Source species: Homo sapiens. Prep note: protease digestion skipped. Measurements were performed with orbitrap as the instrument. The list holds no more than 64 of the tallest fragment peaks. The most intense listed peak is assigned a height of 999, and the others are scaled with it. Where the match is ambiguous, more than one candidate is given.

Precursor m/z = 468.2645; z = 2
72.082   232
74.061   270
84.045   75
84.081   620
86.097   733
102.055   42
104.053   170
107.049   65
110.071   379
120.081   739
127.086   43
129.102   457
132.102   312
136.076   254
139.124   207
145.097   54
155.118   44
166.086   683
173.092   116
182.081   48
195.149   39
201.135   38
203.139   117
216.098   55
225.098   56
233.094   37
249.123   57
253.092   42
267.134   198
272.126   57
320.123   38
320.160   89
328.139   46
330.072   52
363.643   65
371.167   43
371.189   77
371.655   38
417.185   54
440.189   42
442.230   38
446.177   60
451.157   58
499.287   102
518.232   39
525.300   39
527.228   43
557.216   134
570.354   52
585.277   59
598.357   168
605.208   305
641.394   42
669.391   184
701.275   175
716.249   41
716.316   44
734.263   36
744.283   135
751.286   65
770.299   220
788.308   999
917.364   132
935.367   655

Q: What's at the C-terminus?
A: Phenylalanine, i.e. F.

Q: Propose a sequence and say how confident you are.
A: KVAEAVATF (strong)

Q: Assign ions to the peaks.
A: 72.08 -> imm. V, 74.06 -> imm. T, 84.05 -> imm. E-H2O, 84.08 -> imm. K-NH3, 102.06 -> imm. E, 120.08 -> imm. F, 166.09 -> y1, 249.12 -> y2-H2O, 267.13 -> y2, 272.13 -> int. AEA, 320.16 -> y3-H2O, 371.19 -> int. VAEA, 499.29 -> b5, 598.36 -> b6, 641.39 -> a7, 669.39 -> b7

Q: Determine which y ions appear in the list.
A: y1 and y2.

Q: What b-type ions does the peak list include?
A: b5, b6 and b7.

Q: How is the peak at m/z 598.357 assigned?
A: m/z 598.357: b6, the first 6 residues (KVAEAV), charge 1+.

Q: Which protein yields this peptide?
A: Protein phosphatase methylesterase 1 (PPME1, Q9Y570), residues 358 to 366.